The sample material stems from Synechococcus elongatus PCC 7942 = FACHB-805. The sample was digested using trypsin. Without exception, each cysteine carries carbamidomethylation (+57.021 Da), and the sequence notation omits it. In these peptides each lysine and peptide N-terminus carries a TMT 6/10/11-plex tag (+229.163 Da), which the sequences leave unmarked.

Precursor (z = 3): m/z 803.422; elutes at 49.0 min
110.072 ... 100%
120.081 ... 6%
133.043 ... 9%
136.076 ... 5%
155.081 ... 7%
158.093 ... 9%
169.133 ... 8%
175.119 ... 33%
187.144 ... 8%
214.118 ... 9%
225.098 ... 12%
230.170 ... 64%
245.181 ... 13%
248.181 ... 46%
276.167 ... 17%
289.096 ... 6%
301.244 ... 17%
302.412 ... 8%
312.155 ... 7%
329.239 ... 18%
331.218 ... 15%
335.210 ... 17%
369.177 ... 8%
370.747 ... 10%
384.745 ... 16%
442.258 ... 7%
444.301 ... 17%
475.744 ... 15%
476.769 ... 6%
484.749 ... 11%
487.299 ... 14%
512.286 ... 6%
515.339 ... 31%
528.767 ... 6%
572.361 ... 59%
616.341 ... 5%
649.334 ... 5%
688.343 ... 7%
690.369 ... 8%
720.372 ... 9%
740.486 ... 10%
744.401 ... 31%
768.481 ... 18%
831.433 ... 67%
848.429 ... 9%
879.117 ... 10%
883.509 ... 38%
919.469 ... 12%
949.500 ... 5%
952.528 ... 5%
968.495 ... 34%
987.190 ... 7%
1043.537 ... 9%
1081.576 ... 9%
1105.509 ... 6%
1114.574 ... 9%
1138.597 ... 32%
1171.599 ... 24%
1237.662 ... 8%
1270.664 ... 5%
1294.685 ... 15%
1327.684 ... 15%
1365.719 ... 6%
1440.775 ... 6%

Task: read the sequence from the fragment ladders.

From precursor m/z 803.422 and charge 3+, the neutral mass comes to 2407.244 Da.

Series: y; read from: C-terminus; start: water plus a proton (19.018):
y1 175.119: +156.101 = R
y(n) 487.299: +312.180 = a gap (residues unknown)
y(n) 616.341: +129.042 = E
y(n) 744.401: +128.060 = a gap, perhaps Q, or A + G
y(n) 831.433: +87.032 = S
y(n) 968.495: +137.062 = H
y(n) 1081.576: +113.081 = L/I
y(n) 1138.597: +57.021 = G
y(n) 1237.662: +99.065 = V
y(n) 1294.685: +57.023 = G
y(n) 1365.719: +71.034 = A
Remaining mass between the last y ion and MH+: 1042.53 = a gap (residues unknown)

b ladder as read from the N-terminus, with a proton (1.007) as the base:
b1 331.218: +330.211 = T with the terminal +229.16
b2 444.301: +113.083 = L/I
b3 515.339: +71.038 = A
b4 572.361: +57.022 = G
b6 768.481: +196.120 = a gap, perhaps P + V
b7 883.509: +115.028 = D
b8 1043.537: +160.028 = C(+57.02)
b9 1114.574: +71.037 = A
b10 1171.599: +57.025 = G
b11 1270.664: +99.065 = V
b12 1327.684: +57.020 = G
b13 1440.775: +113.091 = L/I

Partial sequence: TLAG[196.120 Da]DCAGVGLHS[128.060 Da]E[312.180 Da]R. Each L may be isoleucine.

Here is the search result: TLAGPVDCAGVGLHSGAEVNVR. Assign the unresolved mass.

Gap 196.120 -> PV (196.121)
Gap 128.060 -> GA (128.059)
Gap 312.180 -> VNV (312.180)
Its calculated mass is 2407.248 Da, and the precursor gives 2407.244.

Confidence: confident
Ion assignments:
| m/z | ion |
|---|---|
| 110.072 | imm H |
| 133.043 | imm C(cam) |
| 155.081 | GP internal |
| 158.093 | y1-NH3 |
| 175.119 | y1 |
| 214.118 | VN internal |
| 225.098 | HS internal |
| 230.170 | cleaved tag |
| 289.096 | CAG internal |
| 312.155 | PVD internal |
| 331.218 | b1 |
| 369.177 | GPVD internal |
| 444.301 | b2 |
| 475.744 | y9-H2O^2+ |
| 484.749 | y9^2+ |
| 487.299 | y4 |
| 515.339 | b3 |
| 572.361 | b4 |
| 616.341 | y5 |
| 740.486 | a6 |
| 744.401 | y7 |
| 768.481 | b6 |
| 831.433 | y8 |
| 883.509 | b7 |
| 968.495 | y9 |
| 1043.537 | b8 |
| 1081.576 | y10 |
| 1114.574 | b9 |
| 1138.597 | y11 |
| 1171.599 | b10 |
| 1237.662 | y12 |
| 1270.664 | b11 |
| 1294.685 | y13 |
| 1327.684 | b12 |
| 1365.719 | y14 |
| 1440.775 | b13 |